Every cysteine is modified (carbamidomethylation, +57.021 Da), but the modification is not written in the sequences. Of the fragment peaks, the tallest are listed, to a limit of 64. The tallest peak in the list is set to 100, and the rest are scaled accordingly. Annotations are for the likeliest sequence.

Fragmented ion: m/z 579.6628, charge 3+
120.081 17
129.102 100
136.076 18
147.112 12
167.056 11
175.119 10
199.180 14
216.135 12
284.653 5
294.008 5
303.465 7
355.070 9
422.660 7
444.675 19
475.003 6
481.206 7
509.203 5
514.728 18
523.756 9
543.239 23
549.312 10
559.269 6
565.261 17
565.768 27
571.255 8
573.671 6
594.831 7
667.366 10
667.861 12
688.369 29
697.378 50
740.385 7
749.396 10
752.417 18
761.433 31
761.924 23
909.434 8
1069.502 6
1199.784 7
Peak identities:
- 175.119: y(1) +R
- 549.312: y(5)
- 697.378: y(13)²⁺
- 761.433: y(14)²⁺ +K
- 216.135: b(2) +SK
- 594.831: b(11)²⁺
- 752.417: y(14)-H2O²⁺
- 688.369: b(13)-NH3²⁺
- 120.081: F immonium
Top candidate: SKKPAALIILDGFGLR + a calcium ion in place of two protons (+37.947 Da) (site open) [40%]; else something unlisted [60%]
Neutral mass: 1735.967 Da

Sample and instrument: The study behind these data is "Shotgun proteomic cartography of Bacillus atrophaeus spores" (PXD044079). Organism of origin: Bacillus atrophaeus ATCC 9372. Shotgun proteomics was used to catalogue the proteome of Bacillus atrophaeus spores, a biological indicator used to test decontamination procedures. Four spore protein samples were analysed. Recorded for this sample: strain: ATCC 9372; material: spores; extract: SDS-PAGE single band, trypsin digest. Enzymatic digestion was performed using trypsin. Data were collected on Q Exactive HF.